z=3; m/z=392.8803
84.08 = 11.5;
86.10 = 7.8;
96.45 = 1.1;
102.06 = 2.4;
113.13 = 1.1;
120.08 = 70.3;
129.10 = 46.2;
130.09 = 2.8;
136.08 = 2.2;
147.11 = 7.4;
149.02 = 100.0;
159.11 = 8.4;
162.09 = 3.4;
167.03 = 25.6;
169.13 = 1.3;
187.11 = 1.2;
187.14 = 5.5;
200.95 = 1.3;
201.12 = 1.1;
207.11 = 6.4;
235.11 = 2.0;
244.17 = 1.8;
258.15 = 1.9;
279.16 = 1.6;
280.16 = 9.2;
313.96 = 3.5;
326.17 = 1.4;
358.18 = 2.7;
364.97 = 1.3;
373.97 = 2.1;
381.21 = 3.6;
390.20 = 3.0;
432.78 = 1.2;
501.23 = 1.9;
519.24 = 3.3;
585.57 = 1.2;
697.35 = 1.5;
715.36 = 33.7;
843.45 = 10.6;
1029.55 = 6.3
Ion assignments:
84.08	imm K-NH3
102.06	imm E
120.08	imm F
129.10	y1-H2O
130.09	y1-NH3
147.11	y1
159.11	int SV-CO
187.11	int SV
207.11	a2
235.11	b2
258.15	y2-H2O
280.16	b5²⁺
326.17	int PVE
358.18	y6²⁺
390.20	y3
501.23	y4-H2O
519.24	y4
697.35	y6-H2O
715.36	y6
843.45	y7
1029.55	y9
Best hit: FSVKPVENEK
Estimated confidence: firm
Chemical formula: C53H85N13O17; Precursor mass error: +0.4 ppm; Cleavages seen: 8 of 9; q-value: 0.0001; Protein's organism: Flavobacterium johnsoniae; Measured neutral mass: 1175.619 Da; Order taken from the database: N8-E9

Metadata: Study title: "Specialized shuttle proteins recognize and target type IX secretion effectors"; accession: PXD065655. The material is from Flavobacterium johnsoniae. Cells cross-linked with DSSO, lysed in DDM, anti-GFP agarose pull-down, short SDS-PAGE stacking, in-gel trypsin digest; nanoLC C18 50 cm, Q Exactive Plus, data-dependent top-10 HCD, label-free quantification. Proteolysis: trypsin. Recorded on Q Exactive Plus. The software merged each recognised isotope cluster into one peak at charge 1.